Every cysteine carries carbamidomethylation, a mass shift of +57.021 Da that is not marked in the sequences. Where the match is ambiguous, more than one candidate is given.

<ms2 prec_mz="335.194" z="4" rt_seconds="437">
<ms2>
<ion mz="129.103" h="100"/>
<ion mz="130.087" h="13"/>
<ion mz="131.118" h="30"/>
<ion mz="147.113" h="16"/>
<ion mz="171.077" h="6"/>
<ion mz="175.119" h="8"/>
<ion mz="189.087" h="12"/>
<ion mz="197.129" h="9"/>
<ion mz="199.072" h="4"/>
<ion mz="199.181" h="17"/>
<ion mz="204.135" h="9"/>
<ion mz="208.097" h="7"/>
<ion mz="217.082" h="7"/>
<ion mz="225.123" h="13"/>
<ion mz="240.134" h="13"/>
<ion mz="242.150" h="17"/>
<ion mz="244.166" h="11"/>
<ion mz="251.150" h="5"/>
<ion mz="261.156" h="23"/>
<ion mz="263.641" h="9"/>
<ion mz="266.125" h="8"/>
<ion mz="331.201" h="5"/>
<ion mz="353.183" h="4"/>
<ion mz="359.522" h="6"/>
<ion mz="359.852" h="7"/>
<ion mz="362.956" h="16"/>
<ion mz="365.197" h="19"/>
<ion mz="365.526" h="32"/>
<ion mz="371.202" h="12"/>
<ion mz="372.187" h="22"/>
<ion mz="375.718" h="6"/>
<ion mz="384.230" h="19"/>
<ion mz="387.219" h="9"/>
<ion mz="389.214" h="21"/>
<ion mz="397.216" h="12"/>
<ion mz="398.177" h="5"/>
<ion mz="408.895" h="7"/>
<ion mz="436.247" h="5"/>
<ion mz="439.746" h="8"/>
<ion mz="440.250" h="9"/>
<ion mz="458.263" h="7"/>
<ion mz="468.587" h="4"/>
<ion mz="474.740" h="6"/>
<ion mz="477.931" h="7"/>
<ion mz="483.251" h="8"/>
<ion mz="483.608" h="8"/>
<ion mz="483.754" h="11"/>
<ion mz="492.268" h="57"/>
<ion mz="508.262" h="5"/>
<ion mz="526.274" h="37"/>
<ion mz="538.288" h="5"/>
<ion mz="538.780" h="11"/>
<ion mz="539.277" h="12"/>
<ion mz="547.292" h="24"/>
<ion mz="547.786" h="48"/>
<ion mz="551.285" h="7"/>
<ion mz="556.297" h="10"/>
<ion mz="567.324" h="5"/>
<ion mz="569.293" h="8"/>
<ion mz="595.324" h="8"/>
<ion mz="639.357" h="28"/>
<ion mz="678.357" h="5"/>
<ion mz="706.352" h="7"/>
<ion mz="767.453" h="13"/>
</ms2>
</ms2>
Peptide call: ILQSEKIHQGGK
How sure: 99%
Modified residues: none
Chemical formula: C58H100N18O18
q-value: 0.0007
Precursor neutral mass: 1336.747 Da
Order taken from the database: S4-E5
Labelled peaks: 129.103 y1-H2O; 130.087 y1-NH3; 147.113 y1; 189.087 int(SE-CO); 199.072 int(SE-H2O); 199.181 a2; 204.135 y2; 217.082 int(SE); 242.150 int(LQ); 251.150 int(IH); 261.156 y3; 263.641 y5²⁺; 266.125 int(HQ); 371.202 y10³⁺; 372.187 y4-NH3; 375.718 y7-NH3²⁺; 384.230 y7²⁺; 389.214 y4; 408.895 y11³⁺; 439.746 y8-H2O²⁺; 458.263 int(SEKI); 483.754 y9-NH3²⁺; 492.268 y9²⁺; 526.274 y5; 547.292 y10-H2O²⁺; 547.786 y10-NH3²⁺; 556.297 y10²⁺; 639.357 y6; 767.453 y7

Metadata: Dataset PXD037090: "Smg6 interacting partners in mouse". The material is from Mus musculus. Experimental condition: material: testis lysate; treatment: immunoprecipitation with anti-SMG6. The proteins were cleaved with trypsin. How were the spectra acquired? On LTQ Orbitrap Elite, using HCD.